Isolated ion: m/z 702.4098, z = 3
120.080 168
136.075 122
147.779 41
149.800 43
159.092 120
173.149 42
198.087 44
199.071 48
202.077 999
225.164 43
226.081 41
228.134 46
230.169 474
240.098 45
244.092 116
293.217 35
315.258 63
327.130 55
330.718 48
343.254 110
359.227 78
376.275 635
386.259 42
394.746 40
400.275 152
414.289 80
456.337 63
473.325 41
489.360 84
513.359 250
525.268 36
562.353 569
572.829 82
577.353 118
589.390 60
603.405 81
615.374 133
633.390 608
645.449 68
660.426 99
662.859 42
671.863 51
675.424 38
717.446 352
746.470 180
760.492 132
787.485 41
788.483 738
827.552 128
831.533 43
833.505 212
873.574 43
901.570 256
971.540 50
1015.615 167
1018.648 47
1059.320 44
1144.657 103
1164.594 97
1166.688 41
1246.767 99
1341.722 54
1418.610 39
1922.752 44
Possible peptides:
1. [TMT6plex]-GIIFGALNEQSIAWK[TMT6plex] - very high
PTMs: a TMT 6/10/11-plex tag on the N-terminus and a TMT 6/10/11-plex tag on K15; Elemental formula: C93[13C]8H159N21[15N]2O25; Theoretical neutral mass: 2104.2087 Da; Mass error: -0.5 ppm; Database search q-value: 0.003; Order not fixed by the main ion series: G1-I2
Assignments:
- 120.08: immonium F
- 159.09: immonium W
- 226.08: int(NE-H2O)
- 228.13: int(LN)
- 230.17: intact tag
- 244.09: int(NE)
- 376.28: y1
- 400.28: b2
- 513.36: b3
- 562.35: y2
- 633.39: y3
- 660.43: b4
- 717.45: b5
- 746.47: y4
- 760.49: a6
- 788.48: b6
- 833.51: y5
- 873.57: a7
- 901.57: b7
- 1015.62: b8
- 1144.66: b9
- 1341.72: b11-H2O

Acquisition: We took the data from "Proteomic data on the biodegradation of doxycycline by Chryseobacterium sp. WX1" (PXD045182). Sampled organism(s): Chryseobacterium sp. P567. Recorded for this sample: strain: WX1; material: cells; time: 24 h; medium: doxycycline degradation medium. Protein digestion was performed with trypsin. Run on Orbitrap Exploris 480, fragmented with HCD.